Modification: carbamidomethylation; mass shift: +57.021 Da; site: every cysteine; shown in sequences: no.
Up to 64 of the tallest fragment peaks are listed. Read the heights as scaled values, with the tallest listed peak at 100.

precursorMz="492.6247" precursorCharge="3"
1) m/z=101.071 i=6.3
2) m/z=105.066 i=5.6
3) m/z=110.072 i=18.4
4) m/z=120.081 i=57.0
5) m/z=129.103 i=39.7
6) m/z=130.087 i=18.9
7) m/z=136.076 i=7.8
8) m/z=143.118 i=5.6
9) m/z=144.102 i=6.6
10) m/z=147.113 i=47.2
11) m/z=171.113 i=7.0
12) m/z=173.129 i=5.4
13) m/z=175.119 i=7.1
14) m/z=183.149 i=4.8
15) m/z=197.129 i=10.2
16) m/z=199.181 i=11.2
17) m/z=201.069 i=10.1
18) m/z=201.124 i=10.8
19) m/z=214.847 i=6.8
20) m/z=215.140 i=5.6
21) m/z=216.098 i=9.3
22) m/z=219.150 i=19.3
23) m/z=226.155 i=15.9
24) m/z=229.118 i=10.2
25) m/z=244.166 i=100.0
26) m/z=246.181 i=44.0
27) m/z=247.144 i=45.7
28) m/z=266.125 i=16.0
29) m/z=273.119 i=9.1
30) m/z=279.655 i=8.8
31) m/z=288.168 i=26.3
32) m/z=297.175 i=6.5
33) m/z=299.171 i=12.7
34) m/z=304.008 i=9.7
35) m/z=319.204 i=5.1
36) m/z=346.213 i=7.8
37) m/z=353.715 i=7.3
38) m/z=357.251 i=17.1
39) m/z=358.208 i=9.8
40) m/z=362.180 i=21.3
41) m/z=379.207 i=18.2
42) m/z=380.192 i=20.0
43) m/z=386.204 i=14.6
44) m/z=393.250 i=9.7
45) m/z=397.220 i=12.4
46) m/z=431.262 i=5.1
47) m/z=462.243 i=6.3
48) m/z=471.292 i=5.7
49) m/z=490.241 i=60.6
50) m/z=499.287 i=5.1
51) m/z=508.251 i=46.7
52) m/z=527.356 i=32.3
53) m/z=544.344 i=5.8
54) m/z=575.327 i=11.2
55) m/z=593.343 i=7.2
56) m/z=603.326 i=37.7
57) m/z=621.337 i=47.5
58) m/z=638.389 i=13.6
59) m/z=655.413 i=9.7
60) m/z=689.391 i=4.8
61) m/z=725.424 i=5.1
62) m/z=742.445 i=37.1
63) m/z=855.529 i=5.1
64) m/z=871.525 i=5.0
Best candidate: EIHQILSQGLLPK 99%
Elemental formula: C67H114N18O19
Precursor error: +1.0 ppm
Share of listed intensity explained: 64%
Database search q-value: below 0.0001
Precursor neutral mass: 1474.852 Da
Interpreted peaks: 101.071 = Q immonium | 110.072 = H immonium | 129.103 = y1-H2O | 130.087 = y1-NH3 | 143.118 = int(GL-CO) | 147.113 = y1 | 171.113 = int(GL) | 173.129 = int(LS-CO) | 201.124 = int(LS) | 215.140 = a2 | 216.098 = int(SQ) | 226.155 = y2-H2O | 244.166 = y2 | 266.125 = int(HQ) | 273.119 = int(SQG) | 299.171 = int(QGL) | 357.251 = y3 | 362.180 = b3-H2O | 379.207 = int(IHQ) | 380.192 = b3 | 386.204 = int(LSQG) | 490.241 = b4-H2O | 508.251 = b4 | 527.356 = y5 | 593.343 = a5 | 603.326 = b5-H2O | 621.337 = b5 | 638.389 = y6-NH3 | 655.413 = y6 | 725.424 = y7-NH3 | 742.445 = y7 | 855.529 = y8

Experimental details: Sample origin: Helicobacter cinaedi CCUG 18818 = ATCC BAA-847. Sample details: strain: ATCC BAA-847. Protein digestion was performed with trypsin. Instrument = Q Exactive HF.